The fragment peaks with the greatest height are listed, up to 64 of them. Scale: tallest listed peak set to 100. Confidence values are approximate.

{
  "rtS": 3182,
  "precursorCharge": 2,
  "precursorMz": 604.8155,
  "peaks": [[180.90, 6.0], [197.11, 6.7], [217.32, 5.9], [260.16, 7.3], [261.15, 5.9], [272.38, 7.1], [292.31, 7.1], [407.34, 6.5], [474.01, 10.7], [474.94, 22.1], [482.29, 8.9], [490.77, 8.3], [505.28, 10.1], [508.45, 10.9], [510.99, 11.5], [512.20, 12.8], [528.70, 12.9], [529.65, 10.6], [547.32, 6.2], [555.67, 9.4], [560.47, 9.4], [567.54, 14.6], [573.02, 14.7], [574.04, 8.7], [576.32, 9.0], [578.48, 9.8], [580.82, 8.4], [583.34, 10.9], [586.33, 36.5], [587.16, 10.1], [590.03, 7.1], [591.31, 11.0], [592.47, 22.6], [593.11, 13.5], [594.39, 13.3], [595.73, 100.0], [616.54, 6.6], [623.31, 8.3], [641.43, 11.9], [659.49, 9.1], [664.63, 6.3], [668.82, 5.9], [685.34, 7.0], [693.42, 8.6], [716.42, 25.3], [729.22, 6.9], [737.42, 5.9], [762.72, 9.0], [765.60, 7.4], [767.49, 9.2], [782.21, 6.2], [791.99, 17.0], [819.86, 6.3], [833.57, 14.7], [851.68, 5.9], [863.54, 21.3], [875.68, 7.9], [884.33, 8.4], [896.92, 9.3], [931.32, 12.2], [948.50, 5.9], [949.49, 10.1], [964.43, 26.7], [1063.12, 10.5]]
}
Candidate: DETFGNTALLK
ID confidence: firm
Alternative assignments: none found
PTMs: none
Monoisotopic mass: 1207.6085 Da
Precursor error: +6.6 ppm
Intensity explained: 30%
Backbone bonds with an ion: 6 of 10
Source protein: Isoform 5 of Synaptotagmin-like protein 2 (SYTL2, Q9HCH5-7)
Residues: 307-317
Taxon: Homo sapiens
Peak assignments:
ion	m/z
y2 +LK	260.16
y6	659.49
y7 +G	716.42
y8 +F	863.54
y9 +T	964.43
y10²⁺ +E	547.32
b9	949.49
y6-H2O	641.43
b9-H2O	931.32
a7	737.42
precursor-H2O²⁺	595.73

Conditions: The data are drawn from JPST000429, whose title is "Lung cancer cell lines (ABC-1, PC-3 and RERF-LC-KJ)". Sampled organism(s): Homo sapiens. Sample details: strain: ABC-1; material: cells; health: lung adenocarcinoma. Digestion of the proteins employed trypsin. MS2 spectra: CID, acquired on LTQ Orbitrap. MS2 resolution: low (0.5 m/z tolerance).